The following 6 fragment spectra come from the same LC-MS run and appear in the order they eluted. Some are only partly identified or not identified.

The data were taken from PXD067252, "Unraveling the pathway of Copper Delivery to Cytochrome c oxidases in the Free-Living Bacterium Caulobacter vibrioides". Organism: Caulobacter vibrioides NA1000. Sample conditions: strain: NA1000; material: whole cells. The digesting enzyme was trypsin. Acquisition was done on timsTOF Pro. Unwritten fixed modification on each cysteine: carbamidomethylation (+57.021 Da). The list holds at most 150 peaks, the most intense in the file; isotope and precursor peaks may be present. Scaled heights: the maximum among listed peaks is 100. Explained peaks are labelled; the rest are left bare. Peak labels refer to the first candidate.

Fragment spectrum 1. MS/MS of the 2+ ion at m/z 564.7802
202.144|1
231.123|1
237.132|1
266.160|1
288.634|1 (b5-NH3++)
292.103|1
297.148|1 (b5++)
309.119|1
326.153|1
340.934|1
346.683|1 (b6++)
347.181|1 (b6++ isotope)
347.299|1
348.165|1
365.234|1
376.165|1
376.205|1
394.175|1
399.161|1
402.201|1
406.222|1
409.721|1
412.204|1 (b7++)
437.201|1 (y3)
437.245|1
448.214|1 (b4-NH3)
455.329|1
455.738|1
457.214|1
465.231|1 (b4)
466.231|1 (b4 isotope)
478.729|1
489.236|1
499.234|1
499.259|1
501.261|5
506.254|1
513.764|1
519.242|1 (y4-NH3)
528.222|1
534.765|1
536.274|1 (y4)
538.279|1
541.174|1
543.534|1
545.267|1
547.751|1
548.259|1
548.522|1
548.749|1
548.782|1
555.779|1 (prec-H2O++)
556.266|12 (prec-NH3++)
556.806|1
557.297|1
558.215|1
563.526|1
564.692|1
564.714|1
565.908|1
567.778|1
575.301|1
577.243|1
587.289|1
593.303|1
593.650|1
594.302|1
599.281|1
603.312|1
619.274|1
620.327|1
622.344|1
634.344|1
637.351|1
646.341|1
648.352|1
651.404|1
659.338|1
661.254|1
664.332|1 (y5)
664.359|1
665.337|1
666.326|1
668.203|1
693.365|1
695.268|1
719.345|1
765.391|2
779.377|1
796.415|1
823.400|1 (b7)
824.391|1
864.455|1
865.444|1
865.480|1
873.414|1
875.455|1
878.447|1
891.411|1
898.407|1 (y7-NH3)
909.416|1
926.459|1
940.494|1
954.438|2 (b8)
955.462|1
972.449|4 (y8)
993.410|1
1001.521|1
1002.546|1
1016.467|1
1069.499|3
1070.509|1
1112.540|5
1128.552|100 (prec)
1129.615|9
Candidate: RGNHQVMMR (0.90)

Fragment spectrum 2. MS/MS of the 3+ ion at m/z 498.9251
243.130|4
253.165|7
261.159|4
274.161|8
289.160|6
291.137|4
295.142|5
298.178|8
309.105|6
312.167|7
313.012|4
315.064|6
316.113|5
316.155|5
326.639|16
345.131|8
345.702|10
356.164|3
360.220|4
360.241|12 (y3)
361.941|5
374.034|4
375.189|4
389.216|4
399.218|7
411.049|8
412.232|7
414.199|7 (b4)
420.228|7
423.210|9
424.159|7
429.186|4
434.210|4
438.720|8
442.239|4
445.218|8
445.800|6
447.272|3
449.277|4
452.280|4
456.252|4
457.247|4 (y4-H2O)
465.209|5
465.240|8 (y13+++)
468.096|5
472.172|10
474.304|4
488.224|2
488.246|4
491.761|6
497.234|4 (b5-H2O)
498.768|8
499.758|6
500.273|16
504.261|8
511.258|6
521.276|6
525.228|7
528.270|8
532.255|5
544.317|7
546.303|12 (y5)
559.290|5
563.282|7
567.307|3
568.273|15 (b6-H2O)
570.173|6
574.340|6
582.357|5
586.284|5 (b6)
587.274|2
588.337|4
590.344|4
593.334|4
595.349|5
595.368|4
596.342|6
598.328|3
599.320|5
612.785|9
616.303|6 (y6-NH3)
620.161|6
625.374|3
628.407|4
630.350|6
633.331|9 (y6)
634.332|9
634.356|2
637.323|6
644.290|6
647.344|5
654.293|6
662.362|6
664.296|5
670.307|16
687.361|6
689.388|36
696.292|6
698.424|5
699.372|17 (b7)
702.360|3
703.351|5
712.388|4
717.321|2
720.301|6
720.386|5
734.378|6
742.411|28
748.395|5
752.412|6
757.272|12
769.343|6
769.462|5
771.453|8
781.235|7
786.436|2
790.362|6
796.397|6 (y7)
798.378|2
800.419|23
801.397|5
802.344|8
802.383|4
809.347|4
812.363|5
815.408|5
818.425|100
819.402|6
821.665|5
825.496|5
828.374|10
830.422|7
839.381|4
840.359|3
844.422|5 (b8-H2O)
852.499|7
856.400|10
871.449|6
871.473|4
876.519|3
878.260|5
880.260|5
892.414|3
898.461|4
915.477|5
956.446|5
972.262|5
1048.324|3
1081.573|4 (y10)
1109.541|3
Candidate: TPSQTALYSADGKR (0.90)

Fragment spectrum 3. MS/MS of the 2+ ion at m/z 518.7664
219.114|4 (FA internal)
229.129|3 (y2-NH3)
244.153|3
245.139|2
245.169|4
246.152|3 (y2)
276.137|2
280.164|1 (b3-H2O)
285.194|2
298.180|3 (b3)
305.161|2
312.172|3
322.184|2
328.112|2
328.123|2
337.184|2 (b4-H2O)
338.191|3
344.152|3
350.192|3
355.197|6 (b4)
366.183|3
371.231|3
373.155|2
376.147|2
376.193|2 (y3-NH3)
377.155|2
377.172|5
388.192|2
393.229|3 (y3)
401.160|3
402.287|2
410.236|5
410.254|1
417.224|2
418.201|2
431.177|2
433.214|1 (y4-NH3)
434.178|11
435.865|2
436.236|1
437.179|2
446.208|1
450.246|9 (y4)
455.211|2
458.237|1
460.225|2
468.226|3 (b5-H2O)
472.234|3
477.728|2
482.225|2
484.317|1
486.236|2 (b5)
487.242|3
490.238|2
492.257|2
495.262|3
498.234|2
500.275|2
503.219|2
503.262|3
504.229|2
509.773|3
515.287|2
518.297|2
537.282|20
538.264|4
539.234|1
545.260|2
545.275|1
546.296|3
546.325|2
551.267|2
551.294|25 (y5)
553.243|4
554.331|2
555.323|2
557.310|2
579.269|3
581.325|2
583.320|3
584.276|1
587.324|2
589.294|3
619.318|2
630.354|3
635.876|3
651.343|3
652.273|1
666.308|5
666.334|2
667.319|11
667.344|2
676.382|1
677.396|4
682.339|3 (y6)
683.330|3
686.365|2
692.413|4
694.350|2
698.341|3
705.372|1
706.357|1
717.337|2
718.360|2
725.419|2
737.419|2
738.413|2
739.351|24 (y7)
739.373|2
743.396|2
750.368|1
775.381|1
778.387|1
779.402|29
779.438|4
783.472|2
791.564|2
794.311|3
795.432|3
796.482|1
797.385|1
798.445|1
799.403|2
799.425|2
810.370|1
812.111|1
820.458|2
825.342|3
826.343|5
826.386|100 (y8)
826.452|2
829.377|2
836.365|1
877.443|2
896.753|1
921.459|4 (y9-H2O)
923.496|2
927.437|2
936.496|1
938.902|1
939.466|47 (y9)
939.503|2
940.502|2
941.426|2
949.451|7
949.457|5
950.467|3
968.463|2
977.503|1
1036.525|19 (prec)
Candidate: PLSGMTGFAR (0.99)

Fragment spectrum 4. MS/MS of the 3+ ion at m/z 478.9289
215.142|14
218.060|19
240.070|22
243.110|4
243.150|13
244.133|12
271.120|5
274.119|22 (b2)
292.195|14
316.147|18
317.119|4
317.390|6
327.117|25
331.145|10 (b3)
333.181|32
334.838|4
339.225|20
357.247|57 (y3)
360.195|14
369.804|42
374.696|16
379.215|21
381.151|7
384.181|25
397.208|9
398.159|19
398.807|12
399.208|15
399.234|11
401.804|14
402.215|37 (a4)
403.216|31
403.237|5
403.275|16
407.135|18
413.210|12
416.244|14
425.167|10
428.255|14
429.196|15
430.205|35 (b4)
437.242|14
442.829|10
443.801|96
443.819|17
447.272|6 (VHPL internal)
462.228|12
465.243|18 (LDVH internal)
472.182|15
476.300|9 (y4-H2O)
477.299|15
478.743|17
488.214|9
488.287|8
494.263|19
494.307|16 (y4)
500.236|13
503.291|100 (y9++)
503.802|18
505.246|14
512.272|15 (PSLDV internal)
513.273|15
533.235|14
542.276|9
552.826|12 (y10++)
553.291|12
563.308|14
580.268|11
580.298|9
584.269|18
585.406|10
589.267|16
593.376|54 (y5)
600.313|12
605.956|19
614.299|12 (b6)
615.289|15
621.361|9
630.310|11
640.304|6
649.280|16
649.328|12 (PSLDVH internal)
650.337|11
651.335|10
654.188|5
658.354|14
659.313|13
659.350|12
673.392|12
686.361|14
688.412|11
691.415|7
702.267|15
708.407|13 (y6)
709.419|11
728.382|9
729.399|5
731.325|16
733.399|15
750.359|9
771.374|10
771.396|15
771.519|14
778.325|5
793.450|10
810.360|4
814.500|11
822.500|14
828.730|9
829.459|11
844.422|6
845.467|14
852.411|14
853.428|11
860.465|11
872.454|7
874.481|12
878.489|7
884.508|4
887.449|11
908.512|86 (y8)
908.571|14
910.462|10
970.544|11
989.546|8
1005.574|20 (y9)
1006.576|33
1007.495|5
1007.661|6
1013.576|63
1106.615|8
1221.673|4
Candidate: LCGVPSLDVHPLK (0.99)

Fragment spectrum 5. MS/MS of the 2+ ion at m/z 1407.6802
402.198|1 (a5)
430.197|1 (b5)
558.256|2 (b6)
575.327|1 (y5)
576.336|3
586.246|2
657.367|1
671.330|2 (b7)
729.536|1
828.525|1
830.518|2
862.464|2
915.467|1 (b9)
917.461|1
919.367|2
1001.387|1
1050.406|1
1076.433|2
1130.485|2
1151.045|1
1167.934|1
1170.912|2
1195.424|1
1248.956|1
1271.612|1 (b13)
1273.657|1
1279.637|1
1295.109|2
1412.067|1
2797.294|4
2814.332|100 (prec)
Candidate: GVSDAQLMIIGEGPGADEDAQGQPFVGR (0.60)

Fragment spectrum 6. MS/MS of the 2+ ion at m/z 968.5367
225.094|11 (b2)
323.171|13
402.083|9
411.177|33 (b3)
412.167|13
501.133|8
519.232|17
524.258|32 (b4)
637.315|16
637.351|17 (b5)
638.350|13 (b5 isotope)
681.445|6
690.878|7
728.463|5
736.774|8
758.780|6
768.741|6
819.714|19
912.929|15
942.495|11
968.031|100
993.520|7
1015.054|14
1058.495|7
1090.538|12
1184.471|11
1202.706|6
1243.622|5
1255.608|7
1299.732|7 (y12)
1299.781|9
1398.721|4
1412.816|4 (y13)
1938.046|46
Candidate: SHWLIPTAEVSLTNIVR (0.90)